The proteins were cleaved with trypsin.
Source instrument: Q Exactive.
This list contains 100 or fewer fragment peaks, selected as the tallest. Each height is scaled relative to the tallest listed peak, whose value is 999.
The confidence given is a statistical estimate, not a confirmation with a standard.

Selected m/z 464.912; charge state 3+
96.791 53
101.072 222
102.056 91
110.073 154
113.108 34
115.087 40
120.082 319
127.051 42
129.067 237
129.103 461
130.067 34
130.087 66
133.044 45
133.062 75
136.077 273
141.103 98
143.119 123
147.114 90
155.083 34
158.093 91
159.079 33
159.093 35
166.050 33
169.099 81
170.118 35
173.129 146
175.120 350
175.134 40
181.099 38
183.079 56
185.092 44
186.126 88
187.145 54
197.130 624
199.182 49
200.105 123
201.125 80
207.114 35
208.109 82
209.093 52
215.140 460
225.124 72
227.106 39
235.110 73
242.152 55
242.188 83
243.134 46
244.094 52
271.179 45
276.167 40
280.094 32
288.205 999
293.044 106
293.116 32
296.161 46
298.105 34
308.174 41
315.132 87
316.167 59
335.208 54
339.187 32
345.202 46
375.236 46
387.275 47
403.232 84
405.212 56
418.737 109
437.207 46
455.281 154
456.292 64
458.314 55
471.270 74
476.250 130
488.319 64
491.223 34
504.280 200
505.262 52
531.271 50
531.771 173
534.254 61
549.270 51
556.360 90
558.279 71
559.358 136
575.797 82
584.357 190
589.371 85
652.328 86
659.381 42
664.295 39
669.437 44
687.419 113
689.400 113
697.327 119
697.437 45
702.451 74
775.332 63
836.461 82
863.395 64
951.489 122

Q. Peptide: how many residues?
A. Residue count: 11.

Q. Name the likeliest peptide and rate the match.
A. EIAQDFK[Carbamidomethyl]TDLR
ID confidence: 90%

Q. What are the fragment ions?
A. 288.205: y2 | 215.140: a2 | 175.120: y1 | 120.082: imm. F | 101.072: imm. Q | 504.280: y4 | 531.771: y8-NH3++ | 476.250: y7++ | 951.489: y7 | 689.400: y5 | 418.737: y6++ | 158.093: y1-NH3 | 102.056: a1 | 315.132: internal AQD | 403.232: y3 | 575.797: y9++ | 836.461: y6 | 225.124: b2-H2O | 549.270: internal DFK[Carbamidomethyl]T | 531.271: y8-H2O++ | 243.134: b2 | 296.161: b3-H2O | 345.202: y5++ | 271.179: y2-NH3

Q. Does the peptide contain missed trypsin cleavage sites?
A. The peptide contains none.